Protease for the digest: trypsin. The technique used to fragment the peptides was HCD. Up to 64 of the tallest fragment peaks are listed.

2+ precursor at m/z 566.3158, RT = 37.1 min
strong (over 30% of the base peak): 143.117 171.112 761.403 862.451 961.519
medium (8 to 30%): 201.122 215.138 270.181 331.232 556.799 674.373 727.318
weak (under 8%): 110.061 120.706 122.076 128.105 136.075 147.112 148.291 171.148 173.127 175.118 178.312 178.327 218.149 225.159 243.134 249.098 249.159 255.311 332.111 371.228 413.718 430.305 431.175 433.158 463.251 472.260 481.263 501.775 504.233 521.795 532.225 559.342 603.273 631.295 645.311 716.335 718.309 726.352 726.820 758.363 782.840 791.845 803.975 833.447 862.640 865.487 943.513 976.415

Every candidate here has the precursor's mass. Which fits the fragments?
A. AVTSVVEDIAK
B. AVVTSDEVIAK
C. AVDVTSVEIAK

The answer is B. Count the b and y ions that match: 7 for A, 13 for B and 7 for C.

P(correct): 99%
Ions assigned: 143.117 (a2) | 147.112 (y1) | 171.112 (b2) | 201.122 (y2-NH3) | 218.149 (y2) | 270.181 (b3) | 331.232 (y3) | 332.111 (int. SDE) | 371.228 (b4) | 430.305 (y4) | 431.175 (int. SDEV) | 433.158 (int. TSDE) | 472.260 (y9-H2O²⁺) | 481.263 (y9²⁺) | 521.795 (y10-H2O²⁺) | 559.342 (y5) | 674.373 (y6) | 761.403 (y7) | 862.451 (y8) | 943.513 (y9-H2O) | 961.519 (y9)